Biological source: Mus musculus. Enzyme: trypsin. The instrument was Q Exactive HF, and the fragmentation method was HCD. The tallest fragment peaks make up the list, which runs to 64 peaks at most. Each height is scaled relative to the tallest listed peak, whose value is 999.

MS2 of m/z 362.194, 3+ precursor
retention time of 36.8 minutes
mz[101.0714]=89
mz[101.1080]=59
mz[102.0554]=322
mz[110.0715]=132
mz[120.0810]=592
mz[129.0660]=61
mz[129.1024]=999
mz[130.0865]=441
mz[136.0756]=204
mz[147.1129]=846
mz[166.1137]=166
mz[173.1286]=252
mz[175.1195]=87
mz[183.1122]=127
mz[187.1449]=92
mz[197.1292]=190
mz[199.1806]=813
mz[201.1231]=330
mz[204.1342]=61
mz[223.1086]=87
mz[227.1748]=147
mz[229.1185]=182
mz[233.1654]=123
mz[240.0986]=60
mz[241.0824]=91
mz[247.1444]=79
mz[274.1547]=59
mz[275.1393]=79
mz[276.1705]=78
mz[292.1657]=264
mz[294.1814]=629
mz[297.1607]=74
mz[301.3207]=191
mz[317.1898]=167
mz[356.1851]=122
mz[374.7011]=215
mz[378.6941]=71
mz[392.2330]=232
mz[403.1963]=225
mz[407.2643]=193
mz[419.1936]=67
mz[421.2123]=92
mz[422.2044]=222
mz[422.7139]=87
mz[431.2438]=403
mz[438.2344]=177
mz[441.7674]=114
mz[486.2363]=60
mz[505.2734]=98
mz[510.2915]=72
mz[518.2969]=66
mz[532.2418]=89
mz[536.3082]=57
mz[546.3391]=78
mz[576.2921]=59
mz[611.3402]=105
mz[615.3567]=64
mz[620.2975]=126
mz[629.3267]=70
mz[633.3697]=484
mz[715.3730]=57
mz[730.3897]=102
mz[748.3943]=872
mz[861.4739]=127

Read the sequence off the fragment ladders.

Taking the precursor at m/z 362.194 with its charge of 3+, we get a neutral mass of 1083.560 Da.

Take water plus a proton (19.018) as the start and read the y series from the C-terminus:
y1 147.1129: +128.0951 = K
y2 294.1814: +147.0685 = F
y3 407.2643: +113.0829 = L/I
y4 536.3082: +129.0439 = E
From the last y ion to the intact peptide (MH+): 548.26 = residues not identified by this step

For the b series, read from the N-terminus and start from a proton (1.007):
b2 292.1657: +291.1584 = a gap consistent with K + Y
b3 421.2123: +129.0466 = E

Given the precursor mass, the b ion at 421.2123 and the y ion at 536.3082 break bonds that are 128.05 apart: Q

Reading, N- to C-terminus: <291.1584>EQELFK (unresolved stretches are given as masses). Any L could be I.

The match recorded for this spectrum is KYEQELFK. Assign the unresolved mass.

291.1584 Da is KY, whose residues add up to 291.158.
The whole peptide comes to 1083.560 Da, against 1083.560 measured.

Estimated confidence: secure
Fragment annotation: imm(Q) (101.0714) | a1 (101.1080) | imm(E) (102.0554) | imm(F) (120.0810) | y1-H2O (129.1024) | y1-NH3 (130.0865) | imm(Y) (136.0756) | y1 (147.1129) | y3^2 (204.1342) | b2-H2O (274.1547) | b4^2 (275.1393) | y2-H2O (276.1705) | b2 (292.1657) | y2 (294.1814) | b3-H2O (403.1963) | y3 (407.2643) | b3 (421.2123) | y4-H2O (518.2969) | b4-NH3 (532.2418) | y4 (536.3082)